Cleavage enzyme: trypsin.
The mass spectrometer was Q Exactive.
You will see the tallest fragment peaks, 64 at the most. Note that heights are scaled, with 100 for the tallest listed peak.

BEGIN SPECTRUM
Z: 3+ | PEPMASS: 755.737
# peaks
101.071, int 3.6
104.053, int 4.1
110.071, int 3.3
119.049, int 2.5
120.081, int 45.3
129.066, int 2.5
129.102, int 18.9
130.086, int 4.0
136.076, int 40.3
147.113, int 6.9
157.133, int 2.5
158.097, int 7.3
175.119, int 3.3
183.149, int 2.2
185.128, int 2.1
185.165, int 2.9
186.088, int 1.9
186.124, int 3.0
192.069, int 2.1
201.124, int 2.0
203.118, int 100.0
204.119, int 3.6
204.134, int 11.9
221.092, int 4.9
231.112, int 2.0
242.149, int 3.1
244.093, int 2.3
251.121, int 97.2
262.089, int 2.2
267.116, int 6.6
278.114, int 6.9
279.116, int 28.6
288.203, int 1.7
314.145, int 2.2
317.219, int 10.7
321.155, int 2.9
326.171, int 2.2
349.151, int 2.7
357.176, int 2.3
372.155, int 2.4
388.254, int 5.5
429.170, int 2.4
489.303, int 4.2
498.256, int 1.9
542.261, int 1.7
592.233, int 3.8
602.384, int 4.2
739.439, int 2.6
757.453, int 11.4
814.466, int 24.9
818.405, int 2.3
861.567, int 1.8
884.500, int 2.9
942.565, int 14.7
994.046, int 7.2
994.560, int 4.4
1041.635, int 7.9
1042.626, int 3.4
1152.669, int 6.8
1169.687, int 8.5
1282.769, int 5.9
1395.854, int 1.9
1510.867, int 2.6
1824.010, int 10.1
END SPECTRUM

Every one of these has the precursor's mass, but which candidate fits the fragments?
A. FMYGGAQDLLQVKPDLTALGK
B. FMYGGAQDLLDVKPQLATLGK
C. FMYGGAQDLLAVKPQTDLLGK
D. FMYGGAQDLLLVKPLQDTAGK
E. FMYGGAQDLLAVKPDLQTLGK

Option A: FMYGGAQDLLQVKPDLTALGK.

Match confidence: 0.99
Ion assignments:
251.121,a2
120.081,imm(F)
136.076,imm(Y)
279.116,b2
814.466,y8
129.102,y1-H2O
942.565,y9
204.134,y2
317.219,y3
1824.010,y18
1169.687,y11
1041.635,y10
994.046,y19++
278.114,int(YGG)
147.113,y1
1152.669,y11-NH3
1282.769,y12
388.254,y4
221.092,int(YG)
489.303,y5
602.384,y6
104.053,imm(M)
130.086,y1-NH3
101.071,imm(Q)
242.149,int(LQ)
186.124,y2-H2O
349.151,int(YGGA)
1510.867,y14
157.133,int(AL-CO)
129.066,int(GA)
357.176,int(QDL)
244.093,int(QD)
314.145,int(GGAQ)
326.171,int(PDL)
185.128,int(AL)
498.256,int(PDLTA)
1395.854,y13
186.088,int(GGA)